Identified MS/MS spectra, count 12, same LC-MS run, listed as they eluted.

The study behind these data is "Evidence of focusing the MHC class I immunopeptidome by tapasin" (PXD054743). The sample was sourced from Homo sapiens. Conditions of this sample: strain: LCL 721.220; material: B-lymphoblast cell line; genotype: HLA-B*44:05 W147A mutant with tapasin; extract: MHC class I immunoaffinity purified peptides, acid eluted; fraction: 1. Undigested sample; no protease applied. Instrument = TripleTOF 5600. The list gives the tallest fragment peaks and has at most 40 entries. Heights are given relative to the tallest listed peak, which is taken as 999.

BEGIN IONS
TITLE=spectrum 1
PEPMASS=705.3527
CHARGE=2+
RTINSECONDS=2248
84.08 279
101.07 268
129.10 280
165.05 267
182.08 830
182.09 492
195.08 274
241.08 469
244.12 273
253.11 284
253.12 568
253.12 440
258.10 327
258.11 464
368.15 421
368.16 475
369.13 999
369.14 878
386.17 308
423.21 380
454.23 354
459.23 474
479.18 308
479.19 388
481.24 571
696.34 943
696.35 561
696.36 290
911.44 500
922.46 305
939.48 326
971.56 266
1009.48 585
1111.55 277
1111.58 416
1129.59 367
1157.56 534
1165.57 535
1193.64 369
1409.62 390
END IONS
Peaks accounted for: 182.08 y1, 241.08 b2-NH3, 253.12 y2, 258.11 b2, 368.15 b3-H2O, 369.14 b3-NH3, 386.17 b3, 481.24 b4-H2O, 696.34 p-H2O²⁺, 911.44 y8
Potential peptides: {"QEQITDKNSLAY": "fairly confident, 90%"}
Mass error: +5.3 ppm
From protein: Pre-mRNA-splicing factor CWC22 homolog (CWC22, Q9HCG8)
Neutral mass: 1408.691 Da

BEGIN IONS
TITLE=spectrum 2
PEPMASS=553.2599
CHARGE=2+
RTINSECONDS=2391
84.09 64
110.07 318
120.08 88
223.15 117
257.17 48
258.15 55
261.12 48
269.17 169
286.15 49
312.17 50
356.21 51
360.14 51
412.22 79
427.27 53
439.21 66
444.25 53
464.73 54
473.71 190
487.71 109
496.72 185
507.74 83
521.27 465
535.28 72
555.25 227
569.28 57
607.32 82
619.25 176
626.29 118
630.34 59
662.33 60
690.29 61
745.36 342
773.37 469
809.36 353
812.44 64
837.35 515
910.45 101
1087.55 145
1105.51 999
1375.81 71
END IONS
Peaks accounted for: 110.07 imm H, 120.08 imm F, 258.15 a2, 269.17 y2, 286.15 b2, 487.71 b8²⁺, 555.25 b5-CH4SO, 619.25 b5, 626.29 b6-CH4SO, 690.29 b6, 809.36 a7, 837.35 b7
Potential peptides: {"REM(ox)ADAFHL": "confident, 99%"}
Mass error: +2.7 ppm
From protein: Phosphoribosylformylglycinamidine synthase (PFAS, O15067)
Neutral mass: 1104.505 Da

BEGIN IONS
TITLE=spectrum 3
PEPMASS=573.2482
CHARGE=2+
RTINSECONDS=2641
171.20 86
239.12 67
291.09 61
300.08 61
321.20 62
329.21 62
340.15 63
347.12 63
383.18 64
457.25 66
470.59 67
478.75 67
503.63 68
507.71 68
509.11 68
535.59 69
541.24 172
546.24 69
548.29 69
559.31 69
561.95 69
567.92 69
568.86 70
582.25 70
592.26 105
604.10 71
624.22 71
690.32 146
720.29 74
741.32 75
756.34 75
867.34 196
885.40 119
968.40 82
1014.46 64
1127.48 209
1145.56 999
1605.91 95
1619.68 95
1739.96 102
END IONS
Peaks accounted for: 507.71 b8²⁺, 541.24 y4, 720.29 b6, 867.34 b7, 885.40 y7, 1014.46 y8
Potential peptides: {"MEEKSDFM(ox)L": "confident, 99%"}
Mass error: +3.3 ppm
From protein: Holliday junction recognition protein (HJURP, Q8NCD3)
Neutral mass: 1144.482 Da

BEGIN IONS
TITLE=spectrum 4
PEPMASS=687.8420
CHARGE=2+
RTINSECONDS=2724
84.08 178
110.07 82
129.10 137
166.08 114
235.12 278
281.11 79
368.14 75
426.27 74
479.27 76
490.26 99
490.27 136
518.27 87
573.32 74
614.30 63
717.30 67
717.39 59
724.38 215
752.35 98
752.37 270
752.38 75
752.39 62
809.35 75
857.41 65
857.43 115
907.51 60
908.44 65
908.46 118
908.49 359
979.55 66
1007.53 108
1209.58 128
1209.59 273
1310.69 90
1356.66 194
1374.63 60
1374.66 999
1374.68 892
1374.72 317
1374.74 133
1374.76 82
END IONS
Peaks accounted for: 110.07 imm H, 166.08 y1, 281.11 y2, 368.14 y3, 490.26 a4, 518.27 b4, 724.38 a6, 752.38 b6, 857.41 y8, 908.46 b8, 1007.53 b9, 1209.59 b11, 1374.66 p
Potential peptides: {"KEM(ox)LPHVGVSDF": "confident, 99%"}
Mass error: +3.3 ppm
From protein: DNA-directed RNA polymerase II subunit RPB2 (POLR2B, P30876)
Neutral mass: 1373.669 Da

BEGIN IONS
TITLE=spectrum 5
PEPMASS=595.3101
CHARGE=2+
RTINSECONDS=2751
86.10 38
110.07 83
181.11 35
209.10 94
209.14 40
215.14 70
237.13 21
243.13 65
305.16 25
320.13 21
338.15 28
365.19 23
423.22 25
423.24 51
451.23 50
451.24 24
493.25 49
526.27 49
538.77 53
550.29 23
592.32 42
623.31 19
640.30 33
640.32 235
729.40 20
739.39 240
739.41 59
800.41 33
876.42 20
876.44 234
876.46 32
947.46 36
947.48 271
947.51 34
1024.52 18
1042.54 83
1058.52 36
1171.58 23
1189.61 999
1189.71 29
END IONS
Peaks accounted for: 86.10 imm L/I, 110.07 imm H, 181.11 int AH-CO, 209.10 int AH, 215.14 a2, 237.13 int HV, 243.13 b2, 305.16 y2-NH3, 320.13 int EAH-H2O, 338.15 int EAH, 423.24 a4, 451.23 b4, 451.24 y3-H2O, 526.27 y4, 538.77 y9²⁺, 550.29 b5, 640.32 y5, 739.39 y6, 876.44 y7, 947.48 y8, 1024.52 b9, 1058.52 y9-H2O, 1189.61 p
Potential peptides: {"LEAHVNGFRF": "confident, 99%"}
Mass error: +1.4 ppm
From protein: FACT complex subunit SPT16 (SUPT16H, Q9Y5B9)
Neutral mass: 1188.606 Da

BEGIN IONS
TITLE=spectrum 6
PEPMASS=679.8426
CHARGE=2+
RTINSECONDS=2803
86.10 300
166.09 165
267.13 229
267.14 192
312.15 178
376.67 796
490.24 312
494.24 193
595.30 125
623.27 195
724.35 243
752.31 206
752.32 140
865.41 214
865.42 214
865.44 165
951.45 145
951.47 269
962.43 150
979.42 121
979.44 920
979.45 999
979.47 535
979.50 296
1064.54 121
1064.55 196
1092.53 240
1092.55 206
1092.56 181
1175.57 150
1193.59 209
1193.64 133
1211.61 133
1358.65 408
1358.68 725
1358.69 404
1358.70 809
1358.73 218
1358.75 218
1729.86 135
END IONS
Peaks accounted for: 86.10 imm L/I, 166.09 y1, 267.14 y2, 312.15 b5²⁺, 376.67 b6²⁺, 490.24 b8²⁺, 494.24 b4, 865.41 b7, 865.42 y7, 951.47 a8, 962.43 b8-NH3, 979.45 b8, 1064.55 a9, 1092.55 b9, 1175.57 b10-H2O, 1193.59 b10, 1358.68 p
Potential peptides: {"REAHEEINITF": "confident, 99%"}
Mass error: +5.9 ppm
From protein: Transmembrane protein 248 (TMEM248, Q9NWD8)
Neutral mass: 1357.671 Da

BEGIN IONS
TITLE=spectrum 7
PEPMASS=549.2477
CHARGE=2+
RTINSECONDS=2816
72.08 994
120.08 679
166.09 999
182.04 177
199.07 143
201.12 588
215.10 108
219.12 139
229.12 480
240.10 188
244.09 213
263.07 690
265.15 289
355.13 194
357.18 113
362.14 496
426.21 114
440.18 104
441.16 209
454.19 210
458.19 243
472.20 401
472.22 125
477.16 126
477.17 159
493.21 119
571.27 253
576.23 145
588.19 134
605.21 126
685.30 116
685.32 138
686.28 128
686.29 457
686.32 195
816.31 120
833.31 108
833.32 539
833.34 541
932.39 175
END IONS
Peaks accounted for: 120.08 imm F, 166.09 y1, 201.12 a2, 215.10 int DV, 229.12 b2, 244.09 int QD, 263.07 int DM(ox), 265.15 y2, 357.18 b3, 362.14 int VDM(ox), 454.19 b4-H2O, 458.19 int QDVD, 472.20 b4, 571.27 b5, 686.29 b6, 816.31 b7-NH3, 833.34 b7, 932.39 b8
Potential peptides: {"VEQDVDM(ox)VF": "confident, 99%"}
Mass error: +5.6 ppm
From protein: Pyruvate kinase PKM (PKM, P14618)
Neutral mass: 1096.481 Da

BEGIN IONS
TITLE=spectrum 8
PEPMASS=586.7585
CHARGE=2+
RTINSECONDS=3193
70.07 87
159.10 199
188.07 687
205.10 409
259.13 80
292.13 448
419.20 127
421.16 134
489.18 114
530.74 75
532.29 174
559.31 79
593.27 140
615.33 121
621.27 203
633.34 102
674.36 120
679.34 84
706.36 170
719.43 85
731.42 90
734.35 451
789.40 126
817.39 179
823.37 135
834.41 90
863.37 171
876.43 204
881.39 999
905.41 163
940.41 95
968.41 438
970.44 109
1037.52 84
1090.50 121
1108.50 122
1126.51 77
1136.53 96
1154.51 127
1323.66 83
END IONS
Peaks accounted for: 205.10 y1, 292.13 y2, 532.29 int FRDL, 593.27 a5, 621.27 b5, 706.36 a6, 734.35 b6, 817.39 b7-CH4SO, 823.37 y6, 863.37 b7-H2O, 881.39 b7, 968.41 b8, 970.44 y7
Potential peptides: {"SDFRDLM(ox)SW": "confident, 99%"}
Mass error: +4.8 ppm
From protein: Spectrin alpha chain, non-erythrocytic 1 (SPTAN1, Q13813)
Neutral mass: 1171.502 Da

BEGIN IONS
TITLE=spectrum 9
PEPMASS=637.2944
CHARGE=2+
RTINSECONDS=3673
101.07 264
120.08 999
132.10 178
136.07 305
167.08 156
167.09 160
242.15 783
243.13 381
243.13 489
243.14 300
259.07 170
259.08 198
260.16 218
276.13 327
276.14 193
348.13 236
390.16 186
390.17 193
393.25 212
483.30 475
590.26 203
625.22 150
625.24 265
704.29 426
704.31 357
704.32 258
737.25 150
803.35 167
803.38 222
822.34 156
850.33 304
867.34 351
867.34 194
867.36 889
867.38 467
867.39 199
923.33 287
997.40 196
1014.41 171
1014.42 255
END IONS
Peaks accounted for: 101.07 imm Q, 120.08 imm F, 132.10 y1, 136.07 imm Y, 242.15 y2-H2O, 243.13 b2, 260.16 y2, 390.17 b3, 704.29 b6, 850.33 b7-NH3, 867.36 b7, 867.39 y7-NH3, 997.40 b8-NH3, 1014.42 b8
Potential peptides: {"LEM(ox)AENYFQL": "confident, 99%"}
Mass error: +3.6 ppm
From protein: Protein ecdysoneless homolog (ECD, O95905)
Neutral mass: 1272.574 Da

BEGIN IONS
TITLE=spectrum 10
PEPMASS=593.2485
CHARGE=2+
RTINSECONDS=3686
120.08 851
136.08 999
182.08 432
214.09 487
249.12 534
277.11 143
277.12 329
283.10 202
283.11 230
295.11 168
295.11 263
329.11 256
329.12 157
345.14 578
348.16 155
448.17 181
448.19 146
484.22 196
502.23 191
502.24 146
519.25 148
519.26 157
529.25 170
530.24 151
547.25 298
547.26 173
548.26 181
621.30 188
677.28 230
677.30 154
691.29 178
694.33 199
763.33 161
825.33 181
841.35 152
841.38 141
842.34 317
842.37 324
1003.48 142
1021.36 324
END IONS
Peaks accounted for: 120.08 imm F, 136.08 imm Y, 182.08 y1, 249.12 a2, 277.12 b2, 345.14 y2, 448.19 b4, 529.25 b5-H2O, 547.25 b5, 677.28 b6-NH3, 694.33 b6, 841.35 b7
Potential peptides: {"FEGNVFM(ox)YY": "confident, 99%"}
Mass error: -2.0 ppm
From protein: Cell cycle control protein 50A (TMEM30A, Q9NV96)
Neutral mass: 1184.482 Da

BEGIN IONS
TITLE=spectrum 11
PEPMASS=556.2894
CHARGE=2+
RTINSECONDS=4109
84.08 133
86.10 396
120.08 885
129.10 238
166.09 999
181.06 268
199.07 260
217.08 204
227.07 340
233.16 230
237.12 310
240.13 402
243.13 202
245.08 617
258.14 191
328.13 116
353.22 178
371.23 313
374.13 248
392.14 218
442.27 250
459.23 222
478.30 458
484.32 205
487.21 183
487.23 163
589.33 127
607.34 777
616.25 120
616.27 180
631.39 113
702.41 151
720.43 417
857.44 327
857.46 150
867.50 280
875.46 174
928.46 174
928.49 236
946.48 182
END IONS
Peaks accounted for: 86.10 imm L/I, 120.08 imm F, 166.09 y1, 217.08 a2, 227.07 b2-H2O, 237.12 y2, 240.13 int EK-H2O, 243.13 int LE, 245.08 b2, 258.14 int EK, 353.22 int LEK-H2O, 371.23 int LEK, 374.13 b3-H2O, 392.14 b3, 442.27 int EKLA, 478.30 y4, 484.32 int LEKL, 487.21 b4-H2O, 589.33 y5-H2O, 607.34 y5, 616.27 b5-H2O, 702.41 y6-H2O, 720.43 y6, 857.44 b7-H2O, 867.50 y7, 875.46 b7, 928.49 b8-H2O, 946.48 b8
Potential peptides: {"EDFLEKLAF": "confident, 99%"}
Mass error: +4.1 ppm
From protein: Nucleolar GTP-binding protein 2 (GNL2, Q13823)
Neutral mass: 1110.564 Da

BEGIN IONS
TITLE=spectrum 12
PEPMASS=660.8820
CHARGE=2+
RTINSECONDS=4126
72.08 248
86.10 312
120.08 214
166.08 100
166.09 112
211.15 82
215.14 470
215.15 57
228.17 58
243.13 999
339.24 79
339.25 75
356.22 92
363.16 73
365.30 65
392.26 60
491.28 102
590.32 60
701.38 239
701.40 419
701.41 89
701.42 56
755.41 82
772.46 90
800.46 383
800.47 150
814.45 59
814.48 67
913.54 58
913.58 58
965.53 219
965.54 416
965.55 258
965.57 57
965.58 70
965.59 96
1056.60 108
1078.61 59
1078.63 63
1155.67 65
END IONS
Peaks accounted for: 72.08 imm V, 86.10 imm L/I, 120.08 imm F, 166.09 y1, 215.14 a2, 243.13 b2, 339.24 int PLK, 356.22 b3, 363.16 int ASGF, 755.41 y7, 965.54 y9, 1056.60 b10, 1078.63 y10, 1155.67 b11
Potential peptides: {"IEIPLKASGFVF": "fairly confident, 90%"}
Mass error: +0.4 ppm
From protein: Helicase-like transcription factor (HLTF, Q14527)
Neutral mass: 1319.749 Da